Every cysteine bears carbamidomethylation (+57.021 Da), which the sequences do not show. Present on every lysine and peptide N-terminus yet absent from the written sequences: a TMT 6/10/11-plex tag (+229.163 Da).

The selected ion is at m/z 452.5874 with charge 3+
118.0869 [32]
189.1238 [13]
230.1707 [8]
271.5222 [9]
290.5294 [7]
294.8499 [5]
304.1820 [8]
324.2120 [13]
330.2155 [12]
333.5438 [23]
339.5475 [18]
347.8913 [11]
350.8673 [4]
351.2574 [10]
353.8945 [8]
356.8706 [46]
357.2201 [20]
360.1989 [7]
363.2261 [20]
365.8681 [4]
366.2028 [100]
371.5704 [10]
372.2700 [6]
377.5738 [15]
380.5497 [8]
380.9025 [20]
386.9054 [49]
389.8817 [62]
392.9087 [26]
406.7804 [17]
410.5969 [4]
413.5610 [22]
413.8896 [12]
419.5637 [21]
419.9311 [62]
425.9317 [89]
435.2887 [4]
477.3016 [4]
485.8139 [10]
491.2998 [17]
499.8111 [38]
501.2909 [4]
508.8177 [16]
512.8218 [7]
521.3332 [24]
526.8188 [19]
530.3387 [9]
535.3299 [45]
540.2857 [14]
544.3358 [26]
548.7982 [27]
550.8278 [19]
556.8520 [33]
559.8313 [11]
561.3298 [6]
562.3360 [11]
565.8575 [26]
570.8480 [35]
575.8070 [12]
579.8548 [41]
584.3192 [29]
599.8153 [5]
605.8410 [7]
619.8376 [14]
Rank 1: KRS(+79.97)GEAAV
Assignment confidence: very high
Other candidates: none in contention
PTMs: phosphorylation on S3 | Chemical formula: C49[13C]8H101N14[15N]2O19P | Calculated monoisotopic mass: 1354.7376 Da | Backbone bonds with an ion: 4 of 7 | Source protein: ATP-dependent 6-phosphofructokinase, muscle type (PFKM, P08237) | Position in protein: 773-780 | Protein's organism: Homo sapiens | Measured neutral mass: 1354.740 Da
Peak identities:
ion	m/z
y(1)	118.0869
y(2)	189.1238
intact tag	230.1707
b(2)^2+	372.2700
b(3)-H3PO4^2+	406.7804
parent-H3PO4^3+	419.9311
b(4)-H3PO4^2+	435.2887
b(5)-H3PO4^2+	499.8111
b(6)-H3PO4^2+	535.3299
b(5)-NH3^2+	540.2857
b(5)^2+	548.7982
b(7)-H3PO4^2+	570.8480
b(6)-NH3^2+	575.8070
b(6)^2+	584.3192
b(7)^2+	619.8376

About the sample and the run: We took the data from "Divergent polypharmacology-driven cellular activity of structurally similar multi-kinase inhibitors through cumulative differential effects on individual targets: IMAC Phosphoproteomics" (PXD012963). The sample under study is from Homo sapiens. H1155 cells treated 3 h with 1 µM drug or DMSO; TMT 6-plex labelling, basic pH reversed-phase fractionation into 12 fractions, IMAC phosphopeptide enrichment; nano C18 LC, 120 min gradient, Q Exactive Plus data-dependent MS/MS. The sample: strain: NCI-H1155; material: cells; health: lung cancer cell line; dose: 1 µM; time: 3 h; extract: IMAC phosphopeptide enrichment; tmt channels: DMSO vehicle, foretinib, cabozantinib (duplicates each). Digestion of the proteins employed trypsin.